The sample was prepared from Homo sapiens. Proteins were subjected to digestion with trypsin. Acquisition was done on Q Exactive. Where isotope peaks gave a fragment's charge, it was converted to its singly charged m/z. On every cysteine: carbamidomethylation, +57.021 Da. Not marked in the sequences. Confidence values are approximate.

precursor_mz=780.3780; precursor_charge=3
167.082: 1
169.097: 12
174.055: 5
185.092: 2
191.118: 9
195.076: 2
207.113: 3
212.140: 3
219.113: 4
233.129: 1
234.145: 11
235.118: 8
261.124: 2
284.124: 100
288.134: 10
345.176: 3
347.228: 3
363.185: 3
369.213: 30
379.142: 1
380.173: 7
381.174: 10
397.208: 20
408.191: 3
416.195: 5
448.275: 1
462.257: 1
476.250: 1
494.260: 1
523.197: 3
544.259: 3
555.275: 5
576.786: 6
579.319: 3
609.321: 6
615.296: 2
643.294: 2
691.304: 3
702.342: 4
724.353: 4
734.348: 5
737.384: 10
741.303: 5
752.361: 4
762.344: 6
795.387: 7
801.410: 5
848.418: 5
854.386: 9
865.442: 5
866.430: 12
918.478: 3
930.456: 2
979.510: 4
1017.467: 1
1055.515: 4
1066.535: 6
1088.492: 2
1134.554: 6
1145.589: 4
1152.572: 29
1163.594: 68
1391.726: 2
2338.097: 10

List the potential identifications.
AFCSFQIYAVPW(kyn)QGTMTLSK
Match probability: 0.90

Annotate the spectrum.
[(191.118, "a2"), (219.113, "b2"), (234.145, "y2"), (347.228, "y3"), (379.142, "b3"), (416.195, "internal PW(kyn)Q"), (448.275, "y4"), (476.250, "internal SFQI"), (523.197, "internal CSFQ"), (576.786, "y10^2+"), (579.319, "y5"), (737.384, "y7"), (741.303, "b6"), (848.418, "y8-17"), (854.386, "b7"), (865.442, "y8"), (1017.467, "b8"), (1055.515, "y9"), (1088.492, "b9"), (1134.554, "y19^2+"), (1152.572, "y10")]

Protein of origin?
Cystatin-C (CST3, P01034), residues 121 to 140.

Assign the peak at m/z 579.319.
mz=579.319; ion=y5; description=the last 5 residues (MTLSK), charge 1+

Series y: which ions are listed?
y2, y3, y4, y5, y7, y8, y9, y10 and y19.

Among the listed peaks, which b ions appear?
b2, b3, b6, b7, b8 and b9.